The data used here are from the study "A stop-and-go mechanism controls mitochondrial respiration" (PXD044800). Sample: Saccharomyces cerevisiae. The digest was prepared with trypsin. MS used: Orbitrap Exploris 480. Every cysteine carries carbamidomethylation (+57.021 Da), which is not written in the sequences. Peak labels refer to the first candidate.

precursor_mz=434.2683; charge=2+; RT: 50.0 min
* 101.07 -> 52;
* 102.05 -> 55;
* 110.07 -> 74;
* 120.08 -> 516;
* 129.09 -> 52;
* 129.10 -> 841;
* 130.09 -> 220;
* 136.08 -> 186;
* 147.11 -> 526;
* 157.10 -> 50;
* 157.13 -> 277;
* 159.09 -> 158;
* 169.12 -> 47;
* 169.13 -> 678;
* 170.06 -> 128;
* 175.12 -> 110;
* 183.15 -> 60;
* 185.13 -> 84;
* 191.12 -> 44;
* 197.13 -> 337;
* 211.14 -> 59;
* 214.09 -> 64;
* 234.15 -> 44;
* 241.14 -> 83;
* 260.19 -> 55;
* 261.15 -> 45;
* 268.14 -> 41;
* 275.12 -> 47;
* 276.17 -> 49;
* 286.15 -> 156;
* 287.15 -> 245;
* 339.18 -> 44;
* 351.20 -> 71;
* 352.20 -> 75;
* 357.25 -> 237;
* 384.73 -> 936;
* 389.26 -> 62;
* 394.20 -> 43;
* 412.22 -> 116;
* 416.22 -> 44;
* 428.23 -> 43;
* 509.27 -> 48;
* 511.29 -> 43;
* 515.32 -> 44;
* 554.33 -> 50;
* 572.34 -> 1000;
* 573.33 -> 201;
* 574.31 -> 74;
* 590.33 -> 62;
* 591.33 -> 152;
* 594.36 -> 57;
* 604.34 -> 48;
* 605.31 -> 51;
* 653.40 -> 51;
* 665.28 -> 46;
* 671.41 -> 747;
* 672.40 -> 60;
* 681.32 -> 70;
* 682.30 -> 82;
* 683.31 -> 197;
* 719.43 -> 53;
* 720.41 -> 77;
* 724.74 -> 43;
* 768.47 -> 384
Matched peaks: y1 at 147.11, y2 at 260.19, y3 at 357.25, y5 at 515.32, y6 at 572.34, y7 at 671.41, y8 at 768.47, y8²⁺ at 384.73, b2 at 197.13, b6 at 511.29, y1-H2O at 129.10, y1-NH3 at 130.09, y6-H2O at 554.33, y7-H2O at 653.40, b7-H2O at 590.33, a2 at 169.13, VG internal at 157.10, PI-CO internal at 183.15, PI internal at 211.14, PVGGT internal at 412.22, PVGGTP internal at 509.27
Interpretation: VPVGGTPIK (prob. 0.99)
PTMs: none
Molecular formula: C40H70N10O11
Theoretical neutral mass: 866.5226 Da
Precursor mass error: -0.6 ppm
Intensity explained: 61%
Bonds covered: 7 of 8
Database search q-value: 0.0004
Organism: Saccharomyces cerevisiae
Residues whose order the peaks leave open: G5-T6